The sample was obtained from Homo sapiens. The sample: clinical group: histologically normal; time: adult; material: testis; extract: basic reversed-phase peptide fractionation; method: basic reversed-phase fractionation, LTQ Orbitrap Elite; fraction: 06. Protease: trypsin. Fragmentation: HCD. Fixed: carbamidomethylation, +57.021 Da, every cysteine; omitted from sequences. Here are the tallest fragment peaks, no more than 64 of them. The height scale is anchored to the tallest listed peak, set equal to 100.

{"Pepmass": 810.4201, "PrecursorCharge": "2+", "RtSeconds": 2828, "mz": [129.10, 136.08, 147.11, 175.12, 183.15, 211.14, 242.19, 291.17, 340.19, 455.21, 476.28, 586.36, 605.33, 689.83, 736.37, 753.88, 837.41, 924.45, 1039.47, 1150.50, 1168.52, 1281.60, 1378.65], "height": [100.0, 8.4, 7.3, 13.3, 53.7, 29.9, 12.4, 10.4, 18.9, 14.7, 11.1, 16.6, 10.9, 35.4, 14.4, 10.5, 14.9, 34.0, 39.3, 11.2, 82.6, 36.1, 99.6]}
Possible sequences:
  LKPLEDSTMETSLR (confidence 99%)
Modified residues: none
Theoretical neutral mass: 1618.8236 Da
Precursor mass error: +1.2 ppm
Matched intensity: 79%
Bonds covered: 11 of 13
Organism: Homo sapiens
Observed mass: 1618.826 Da
Stretches of unproven order: T11-L13
Explained peaks: y1 at 175.12 | int(PL-CO) at 183.15 | int(PL) at 211.14 | b2 at 242.19 | int(PLE) at 340.19 | int(PLED) at 455.21 | y4 at 476.28 | y5 at 605.33 | y12++ at 689.83 | y6 at 736.37 | y13++ at 753.88 | y7 at 837.41 | y8 at 924.45 | y9 at 1039.47 | y10-H2O at 1150.50 | y10 at 1168.52 | y11 at 1281.60 | y12 at 1378.65